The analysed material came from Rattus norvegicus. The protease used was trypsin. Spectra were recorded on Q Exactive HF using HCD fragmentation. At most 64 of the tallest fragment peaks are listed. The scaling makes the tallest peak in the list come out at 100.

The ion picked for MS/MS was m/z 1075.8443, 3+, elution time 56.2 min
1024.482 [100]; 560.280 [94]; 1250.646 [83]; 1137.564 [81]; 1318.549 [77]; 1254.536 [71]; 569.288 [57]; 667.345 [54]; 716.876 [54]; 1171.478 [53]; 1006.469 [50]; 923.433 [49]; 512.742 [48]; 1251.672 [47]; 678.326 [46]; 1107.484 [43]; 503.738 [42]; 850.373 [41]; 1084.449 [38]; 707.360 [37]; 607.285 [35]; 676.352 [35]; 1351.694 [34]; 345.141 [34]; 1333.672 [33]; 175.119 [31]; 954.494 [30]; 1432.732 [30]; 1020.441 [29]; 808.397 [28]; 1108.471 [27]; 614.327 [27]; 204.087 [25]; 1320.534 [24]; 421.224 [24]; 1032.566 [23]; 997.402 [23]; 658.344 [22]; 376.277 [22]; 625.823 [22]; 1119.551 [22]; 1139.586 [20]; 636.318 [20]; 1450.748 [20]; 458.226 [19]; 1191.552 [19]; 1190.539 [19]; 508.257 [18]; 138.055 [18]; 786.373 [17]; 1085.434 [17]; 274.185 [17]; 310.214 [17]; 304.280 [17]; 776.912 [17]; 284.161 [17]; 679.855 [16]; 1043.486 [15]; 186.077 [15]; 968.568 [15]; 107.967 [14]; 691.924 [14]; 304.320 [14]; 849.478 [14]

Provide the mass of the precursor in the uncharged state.
3224.511 Da, calculated as (m/z − 1.00728) × 3.

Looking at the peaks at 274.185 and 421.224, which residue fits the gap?
Subtraction gives 147.039, which matches the residue mass of methionine (M) with oxidation (147.035).

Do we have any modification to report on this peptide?
Yes. The peptide carries the following: a TMT 6/10/11-plex tag on the N-terminus, oxidation on M19 and oxidation on M25.

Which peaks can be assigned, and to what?
y1+ (175.119); y2+ (274.185); y3+ (421.224); y5+ (607.285); y6+ (678.326); y8+ (850.373); y9+ (997.402); y10+ (1084.449); y11+ (1171.478); y12+ (1318.549); b2+ (508.257); b3+ (636.318); b4+ (707.360); b5+ (808.397); b6+ (923.433); b7+ (1024.482); b8+ (1137.564); b9+ (1250.646); b10+ (1351.694); b11+ (1450.748); y6-CH4SO+ (614.327); y8-CH4SO+ (786.373); y10-CH4SO+ (1020.441); y12-CH4SO+ (1254.536); b7-H2O+ (1006.469); b8-H2O+ (1119.551); b10-H2O+ (1333.672); b11-H2O+ (1432.732); int(TEN) (345.141); int(TENI) (458.226)

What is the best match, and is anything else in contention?
[+229.1629]-YDQATDTILTVTENIFSSM[+15.9949]GDAGEM[+15.9949]VR
Confidence in the match: almost certain

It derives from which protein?
Talin 1 (Tln1, G3V852), residues 847 to 873 (not unique: other genes encoding it, 1).

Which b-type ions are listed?
b2, b3, b4, b5, b6, b7, b8, b9, b10 and b11.

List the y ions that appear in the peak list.
y1, y2, y3, y5, y6, y8, y9, y10, y11 and y12.